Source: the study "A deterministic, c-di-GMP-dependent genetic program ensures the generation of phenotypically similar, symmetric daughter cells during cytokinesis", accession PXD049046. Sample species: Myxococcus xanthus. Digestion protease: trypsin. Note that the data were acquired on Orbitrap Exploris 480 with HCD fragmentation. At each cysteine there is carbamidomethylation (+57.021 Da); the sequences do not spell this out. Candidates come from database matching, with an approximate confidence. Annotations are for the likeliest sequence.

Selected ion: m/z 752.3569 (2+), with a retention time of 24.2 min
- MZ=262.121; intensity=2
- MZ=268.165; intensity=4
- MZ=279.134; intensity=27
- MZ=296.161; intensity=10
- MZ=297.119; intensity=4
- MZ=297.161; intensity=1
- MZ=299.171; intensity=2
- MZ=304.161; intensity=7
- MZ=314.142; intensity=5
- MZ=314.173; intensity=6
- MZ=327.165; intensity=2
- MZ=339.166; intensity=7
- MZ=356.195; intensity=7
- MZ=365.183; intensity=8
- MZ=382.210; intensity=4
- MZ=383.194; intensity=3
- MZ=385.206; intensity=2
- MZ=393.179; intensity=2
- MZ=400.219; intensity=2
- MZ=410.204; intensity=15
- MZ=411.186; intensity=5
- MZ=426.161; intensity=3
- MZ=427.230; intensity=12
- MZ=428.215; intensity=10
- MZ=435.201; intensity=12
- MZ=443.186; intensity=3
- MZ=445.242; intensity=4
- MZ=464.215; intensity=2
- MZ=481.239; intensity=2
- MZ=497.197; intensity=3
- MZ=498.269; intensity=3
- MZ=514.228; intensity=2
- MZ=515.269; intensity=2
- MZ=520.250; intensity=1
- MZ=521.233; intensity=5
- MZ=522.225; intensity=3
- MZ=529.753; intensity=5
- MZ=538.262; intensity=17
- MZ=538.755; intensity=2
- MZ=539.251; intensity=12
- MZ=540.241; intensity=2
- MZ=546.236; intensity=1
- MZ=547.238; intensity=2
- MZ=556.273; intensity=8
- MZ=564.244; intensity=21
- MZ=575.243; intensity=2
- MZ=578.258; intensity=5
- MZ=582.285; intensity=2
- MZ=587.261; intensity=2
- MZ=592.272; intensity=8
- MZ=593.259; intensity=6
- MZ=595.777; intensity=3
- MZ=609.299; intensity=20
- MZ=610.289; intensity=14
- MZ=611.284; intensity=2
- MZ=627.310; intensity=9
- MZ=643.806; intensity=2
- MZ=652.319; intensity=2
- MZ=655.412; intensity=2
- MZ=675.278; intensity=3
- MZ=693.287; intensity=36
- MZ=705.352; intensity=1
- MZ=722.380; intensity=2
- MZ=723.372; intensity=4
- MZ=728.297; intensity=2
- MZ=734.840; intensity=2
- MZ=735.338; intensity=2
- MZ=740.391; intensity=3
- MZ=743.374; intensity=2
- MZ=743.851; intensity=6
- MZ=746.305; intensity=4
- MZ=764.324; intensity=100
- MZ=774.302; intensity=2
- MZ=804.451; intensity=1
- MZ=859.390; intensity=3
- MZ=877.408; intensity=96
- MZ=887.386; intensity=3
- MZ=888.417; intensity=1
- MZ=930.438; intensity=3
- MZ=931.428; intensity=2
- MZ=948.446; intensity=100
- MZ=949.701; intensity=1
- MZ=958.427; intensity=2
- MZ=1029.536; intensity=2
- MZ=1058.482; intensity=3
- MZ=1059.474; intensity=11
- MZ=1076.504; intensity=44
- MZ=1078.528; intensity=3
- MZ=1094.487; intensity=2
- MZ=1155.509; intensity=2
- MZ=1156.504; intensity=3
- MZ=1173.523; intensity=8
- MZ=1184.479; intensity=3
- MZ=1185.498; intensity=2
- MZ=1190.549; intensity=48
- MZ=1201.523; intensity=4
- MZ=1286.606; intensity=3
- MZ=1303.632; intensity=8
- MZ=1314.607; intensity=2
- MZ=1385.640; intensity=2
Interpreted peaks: 304.161 = y(2), 435.201 = y(3), 564.244 = y(4), 693.287 = y(5), 764.324 = y(6), 877.408 = y(7), 948.446 = y(8), 1076.504 = y(9), 538.755 = y(9) 2+, 1190.549 = y(10), 595.777 = y(10) 2+, 1303.632 = y(11), 652.319 = y(11) 2+, 314.173 = b(3), 428.215 = b(4), 556.273 = b(5), 627.310 = b(6), 740.391 = b(7), 546.236 = y(4)-H2O, 675.278 = y(5)-H2O, 859.390 = y(7)-H2O, 930.438 = y(8)-H2O, 1059.474 = y(9)-NH3, 529.753 = y(9)-H2O 2+, 1173.523 = y(10)-NH3, 587.261 = y(10)-NH3 2+, 1286.606 = y(11)-NH3, 643.806 = y(11)-NH3 2+, 296.161 = b(3)-H2O, 410.204 = b(4)-H2O, 411.186 = b(4)-NH3, 538.262 = b(5)-H2O, 539.251 = b(5)-NH3, 609.299 = b(6)-H2O, 610.289 = b(6)-NH3, 722.380 = b(7)-H2O, 723.372 = b(7)-NH3, 400.219 = a(4), 743.851 = prec-NH3 2+, 299.171 = int ALN, 356.195 = int LNQ, 385.206 = int ALAE, 427.230 = int ALNQ
Putative peptide: EALNQALAEEMER
Chance of being right: 99%
Mods: none; Chemical formula: C61H102N18O24S; Calculated monoisotopic mass: 1502.7035 Da; Matched intensity: 78%; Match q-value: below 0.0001; Order not fixed by the main ion series: E1-A2, E12-R13